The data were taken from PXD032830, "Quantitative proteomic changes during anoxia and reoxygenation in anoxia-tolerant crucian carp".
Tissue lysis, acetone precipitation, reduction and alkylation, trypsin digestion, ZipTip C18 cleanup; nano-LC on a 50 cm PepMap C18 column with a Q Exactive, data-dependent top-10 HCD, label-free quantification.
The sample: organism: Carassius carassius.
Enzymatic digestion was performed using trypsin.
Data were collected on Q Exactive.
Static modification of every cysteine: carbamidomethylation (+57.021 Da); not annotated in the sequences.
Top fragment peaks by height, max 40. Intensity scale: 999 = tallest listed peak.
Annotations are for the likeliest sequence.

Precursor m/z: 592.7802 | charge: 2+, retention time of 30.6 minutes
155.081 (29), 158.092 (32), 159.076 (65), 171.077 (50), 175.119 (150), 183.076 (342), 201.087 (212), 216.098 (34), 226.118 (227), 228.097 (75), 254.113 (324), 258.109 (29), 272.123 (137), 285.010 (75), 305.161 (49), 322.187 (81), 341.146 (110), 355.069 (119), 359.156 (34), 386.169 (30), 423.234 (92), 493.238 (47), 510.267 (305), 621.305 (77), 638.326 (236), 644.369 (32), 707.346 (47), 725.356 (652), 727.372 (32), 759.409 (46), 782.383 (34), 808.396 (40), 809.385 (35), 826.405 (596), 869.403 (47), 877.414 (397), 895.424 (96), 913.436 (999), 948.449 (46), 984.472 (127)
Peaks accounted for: y1-NH3 (158.09), int. SA (159.08), y1 (175.12), b2-H2O (183.08), b2 (201.09), int. SQ (216.10), b3-H2O (254.11), b3 (272.12), y2-NH3 (305.16), y2 (322.19), b4-H2O (341.15), b4 (359.16), y3 (423.23), y4-NH3 (493.24), y4 (510.27), y5 (638.33), y6-H2O (707.35), y6 (725.36), y7-H2O (808.40), y7-NH3 (809.39), y7 (826.41), y8-H2O (895.42), y8 (913.44), y9 (984.47)
Candidates, best first:
  (ac)-ASASTSQSTFR, 0.99
Elemental formula: C48H77N15O20 | Calculated monoisotopic mass: 1183.5469 Da | Backbone bonds with an ion: 9 of 10 | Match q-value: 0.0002 | Neutral mass: 1183.546 Da | Stretches of unproven order: A1-S2